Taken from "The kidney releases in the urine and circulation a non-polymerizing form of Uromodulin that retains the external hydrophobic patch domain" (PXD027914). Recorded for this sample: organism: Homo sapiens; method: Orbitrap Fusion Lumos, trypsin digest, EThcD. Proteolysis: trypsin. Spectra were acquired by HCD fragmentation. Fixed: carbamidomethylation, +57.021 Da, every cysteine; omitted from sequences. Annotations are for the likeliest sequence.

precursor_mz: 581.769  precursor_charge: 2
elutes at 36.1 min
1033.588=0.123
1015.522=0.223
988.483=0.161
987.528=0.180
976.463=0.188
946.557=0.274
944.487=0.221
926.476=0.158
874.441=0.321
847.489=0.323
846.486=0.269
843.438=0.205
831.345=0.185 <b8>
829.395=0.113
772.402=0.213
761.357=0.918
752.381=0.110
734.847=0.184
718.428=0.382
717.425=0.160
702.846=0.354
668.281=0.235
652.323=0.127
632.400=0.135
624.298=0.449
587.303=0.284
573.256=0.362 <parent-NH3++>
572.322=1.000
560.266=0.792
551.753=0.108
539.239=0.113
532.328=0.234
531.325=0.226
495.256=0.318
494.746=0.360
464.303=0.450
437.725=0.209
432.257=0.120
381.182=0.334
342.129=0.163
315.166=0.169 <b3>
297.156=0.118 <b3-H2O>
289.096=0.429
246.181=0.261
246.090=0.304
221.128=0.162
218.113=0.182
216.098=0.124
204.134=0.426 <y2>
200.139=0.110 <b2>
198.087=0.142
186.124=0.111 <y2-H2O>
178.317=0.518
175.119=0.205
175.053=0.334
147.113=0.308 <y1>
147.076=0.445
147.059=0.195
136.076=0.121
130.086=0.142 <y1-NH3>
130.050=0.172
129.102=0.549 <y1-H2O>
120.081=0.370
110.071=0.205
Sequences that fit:
  KADADDSQQGK (confidence 90%)
Modifications: none
Theoretical neutral mass: 1161.5262 Da
Share of listed intensity explained: 14%
Bond coverage: 5 of 10
Neutral mass: 1161.523 Da
Residues whose order the peaks leave open: K1-A2, A4-Q8